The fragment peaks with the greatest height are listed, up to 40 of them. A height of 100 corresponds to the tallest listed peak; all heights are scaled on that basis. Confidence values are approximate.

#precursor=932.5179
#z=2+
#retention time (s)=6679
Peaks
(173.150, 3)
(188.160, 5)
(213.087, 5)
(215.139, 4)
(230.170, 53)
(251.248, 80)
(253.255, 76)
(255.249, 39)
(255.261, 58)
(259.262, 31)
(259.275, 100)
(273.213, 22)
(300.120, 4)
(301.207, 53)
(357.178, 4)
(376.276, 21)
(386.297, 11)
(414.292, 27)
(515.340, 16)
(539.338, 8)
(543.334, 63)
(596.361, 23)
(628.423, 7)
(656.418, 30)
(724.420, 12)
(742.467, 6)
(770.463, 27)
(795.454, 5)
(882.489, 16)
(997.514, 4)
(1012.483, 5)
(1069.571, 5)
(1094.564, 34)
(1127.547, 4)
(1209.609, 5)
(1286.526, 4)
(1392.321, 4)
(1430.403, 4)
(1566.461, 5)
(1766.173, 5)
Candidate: [TMT6plex]-AIELNPDSAQGYK[TMT6plex]
Reliability: 0.99
Formula: C77[13C]8H136N18[15N]2O26
Calculated mass: 1863.0144 Da
Error: +3.7 ppm
Explained intensity: 51%
Cleavages seen: 12 of 12
Matched peaks: 213.087 int. PD, 230.170 tag ion, 273.213 a1, 300.120 int. PDS, 301.207 b1, 357.178 int. ELN, 376.276 y1, 386.297 a2, 414.292 b2, 515.340 a3, 539.338 y2, 543.334 b3, 596.361 y3, 628.423 a4, 656.418 b4, 724.420 y4, 742.467 a5, 770.463 b5, 795.454 y5, 882.489 y6, 997.514 y7, 1069.571 b8, 1094.564 y8

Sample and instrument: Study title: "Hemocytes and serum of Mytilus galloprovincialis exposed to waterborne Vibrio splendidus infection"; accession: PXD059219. The analysed material came from Mytilus galloprovincialis. Conditions of this sample: run type: fraction series; material: hemocytes; tmt mix: 5 control and 5 Vibrio splendidus infected pools; fraction: high pH fraction 4. The sample was digested using trypsin. Acquisition was done on LTQ Orbitrap Elite.